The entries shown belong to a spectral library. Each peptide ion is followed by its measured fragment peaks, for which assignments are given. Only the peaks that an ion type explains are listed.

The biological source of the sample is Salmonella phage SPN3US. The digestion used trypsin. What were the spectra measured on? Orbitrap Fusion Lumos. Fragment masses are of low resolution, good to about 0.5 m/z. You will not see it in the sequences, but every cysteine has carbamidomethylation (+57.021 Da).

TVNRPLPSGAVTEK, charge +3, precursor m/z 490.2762
[129.15, 0.51] = y(1)-H2O
[147.13, 0.26] = y(1)
[173.11, 1.00] = a(2)
[183.14, 0.12] = b(2)-H2O
[201.19, 0.23] = b(2)
[236.17, 0.12] = b(4) 2+
[258.22, 0.12] = y(2)-H2O
[276.23, 0.20] = y(2)
[284.78, 0.13] = b(5) 2+
[315.20, 0.11] = b(3)
[359.30, 0.11] = y(3)-H2O
[377.24, 0.31] = y(3)
[394.86, 0.31] = y(8) 2+
[471.30, 0.18] = b(4)
[568.32, 0.13] = b(5)
[604.33, 0.18] = y(6)
[626.02, 0.21] = y(12)-H2O 2+
[634.96, 0.94] = y(12) 2+
[681.42, 0.42] = b(6)
[684.38, 0.12] = y(13) 2+
[691.34, 0.29] = y(7)
[788.41, 0.34] = y(8)
[905.53, 0.11] = b(9)-NH3
Posterior probability: 0.99